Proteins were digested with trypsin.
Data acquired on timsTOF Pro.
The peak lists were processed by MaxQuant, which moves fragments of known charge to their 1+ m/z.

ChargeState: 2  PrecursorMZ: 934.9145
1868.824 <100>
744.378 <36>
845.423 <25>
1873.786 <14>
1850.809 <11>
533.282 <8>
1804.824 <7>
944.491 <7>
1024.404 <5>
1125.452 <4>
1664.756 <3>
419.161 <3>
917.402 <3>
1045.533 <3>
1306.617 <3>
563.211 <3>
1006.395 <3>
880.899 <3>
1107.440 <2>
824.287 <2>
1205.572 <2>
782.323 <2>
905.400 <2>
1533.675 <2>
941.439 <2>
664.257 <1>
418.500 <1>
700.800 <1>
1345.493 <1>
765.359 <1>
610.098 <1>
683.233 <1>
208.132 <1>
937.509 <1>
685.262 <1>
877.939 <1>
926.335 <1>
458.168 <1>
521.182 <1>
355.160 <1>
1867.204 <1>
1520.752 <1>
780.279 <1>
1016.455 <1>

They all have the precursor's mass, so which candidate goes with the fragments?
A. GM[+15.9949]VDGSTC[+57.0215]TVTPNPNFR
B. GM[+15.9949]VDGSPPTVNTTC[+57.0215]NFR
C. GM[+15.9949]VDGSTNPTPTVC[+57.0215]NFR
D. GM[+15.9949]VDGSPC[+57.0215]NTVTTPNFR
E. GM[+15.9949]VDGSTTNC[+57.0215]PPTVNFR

GM[+15.9949]VDGSTC[+57.0215]TVTPNPNFR, candidate A. Matched b and y fragment ions: 14 for A, 4 for B, 6 for C, 5 for D and 6 for E.

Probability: 99%
Peak assignments: 355.160: b4-CH4SO | 419.161: b4 | 458.168: b5-H2O | 533.282: y4 | 563.211: b6 | 664.257: b7 | 744.378: y6 | 824.287: b8 | 845.423: y7 | 944.491: y8 | 1006.395: b10-H2O | 1024.404: b10 | 1045.533: y9 | 1107.440: b11-H2O | 1125.452: b11 | 1205.572: y10 | 1306.617: y11 | 1664.756: y15 | 1868.824: precursor